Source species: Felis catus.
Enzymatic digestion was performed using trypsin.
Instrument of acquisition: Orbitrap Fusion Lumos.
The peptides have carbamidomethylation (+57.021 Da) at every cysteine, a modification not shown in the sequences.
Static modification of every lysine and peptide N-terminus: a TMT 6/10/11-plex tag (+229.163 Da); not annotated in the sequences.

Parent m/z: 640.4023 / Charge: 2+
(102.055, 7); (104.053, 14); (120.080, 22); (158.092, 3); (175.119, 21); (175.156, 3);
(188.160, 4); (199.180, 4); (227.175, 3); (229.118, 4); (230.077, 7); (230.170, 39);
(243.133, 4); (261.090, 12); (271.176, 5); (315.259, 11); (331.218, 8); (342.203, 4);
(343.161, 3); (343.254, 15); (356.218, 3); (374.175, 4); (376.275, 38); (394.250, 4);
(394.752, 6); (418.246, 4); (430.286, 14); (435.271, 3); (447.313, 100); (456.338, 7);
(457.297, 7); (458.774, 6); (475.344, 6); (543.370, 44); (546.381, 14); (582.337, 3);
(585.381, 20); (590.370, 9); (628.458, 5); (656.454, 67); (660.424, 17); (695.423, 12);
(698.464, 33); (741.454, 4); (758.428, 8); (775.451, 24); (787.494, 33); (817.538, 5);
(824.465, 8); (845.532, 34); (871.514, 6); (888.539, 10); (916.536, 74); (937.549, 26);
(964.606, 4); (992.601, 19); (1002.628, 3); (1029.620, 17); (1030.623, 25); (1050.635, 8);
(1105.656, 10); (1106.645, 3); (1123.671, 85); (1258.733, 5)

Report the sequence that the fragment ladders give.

In neutral form, the 2+ precursor at m/z 640.4023 has a mass of 1278.790 Da.

y series from the C-terminal end, starting value H2O + H+ (19.018):
y1 175.119: +156.101 = R
y3 435.271: +260.152 = perhaps F + L/I (order unknown)
y4 582.337: +147.066 = F
y5 695.423: +113.086 = L/I
y6 824.465: +129.042 = E
y7 937.549: +113.084 = L/I
How far from the last y ion to MH+? 342.25 = L/I with the terminal +229.16

b-ion series, N-terminus onward, starting at 1.007 (a proton):
b1 343.254: +342.247 = L/I with the terminal +229.16
b2 456.338: +113.084 = L/I
b3 585.381: +129.043 = E
b4 698.464: +113.083 = L/I
b5 845.532: +147.068 = F
b6 992.601: +147.069 = F
The last b ion falls 269.19 short of MH+ minus water, which corresponds to perhaps L/I + R (order unknown)

Across the two ladders, b 992.601 to the complement of y 175.119: 113.08 = L/I

The spectrum is assigned to ILELFFLR, calculated mass 1278.790 Da. Note that the steps do not separate L from I.

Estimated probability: 99%
Marked peaks: 102.055: imm E; 120.080: imm F; 158.092: y1-NH3; 175.119: y1; 230.170: whole tag; 271.176: y2-NH3; 315.259: a1; 343.254: b1; 356.218: LEL internal; 418.246: y3-NH3; 435.271: y3; 456.338: b2; 582.337: y4; 585.381: b3; 695.423: y5; 698.464: b4; 817.538: a5; 824.465: y6; 845.532: b5; 937.549: y7; 964.606: a6; 992.601: b6